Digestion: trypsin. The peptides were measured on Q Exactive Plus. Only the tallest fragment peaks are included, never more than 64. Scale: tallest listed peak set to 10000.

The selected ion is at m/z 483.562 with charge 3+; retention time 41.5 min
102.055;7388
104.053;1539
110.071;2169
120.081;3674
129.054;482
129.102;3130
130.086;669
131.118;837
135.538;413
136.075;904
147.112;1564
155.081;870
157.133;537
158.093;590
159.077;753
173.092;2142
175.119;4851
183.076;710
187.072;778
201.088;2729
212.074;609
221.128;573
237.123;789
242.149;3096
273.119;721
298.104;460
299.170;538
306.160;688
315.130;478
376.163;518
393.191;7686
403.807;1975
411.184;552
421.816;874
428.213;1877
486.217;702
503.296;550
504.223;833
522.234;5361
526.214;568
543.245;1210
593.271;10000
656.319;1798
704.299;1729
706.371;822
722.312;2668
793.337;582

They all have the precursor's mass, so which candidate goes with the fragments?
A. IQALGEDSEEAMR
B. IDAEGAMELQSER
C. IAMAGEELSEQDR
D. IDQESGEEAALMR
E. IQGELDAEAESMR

E, that is, IQGELDAEAESMR.

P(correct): 0.99
Explained peaks:
- 102.055: imm. E
- 104.053: imm. M
- 158.093: y1-NH3
- 159.077: GE-CO internal
- 173.092: AE-CO internal
- 175.119: y1
- 183.076: AE-H2O internal
- 187.072: GE internal
- 201.088: AE internal
- 242.149: b2
- 299.170: b3
- 306.160: y2
- 315.130: QGE internal
- 376.163: y3-NH3
- 393.191: y3
- 411.184: b4-NH3
- 428.213: b4
- 504.223: y4-H2O
- 522.234: y4
- 593.271: y5
- 656.319: b6
- 704.299: y6-H2O
- 722.312: y6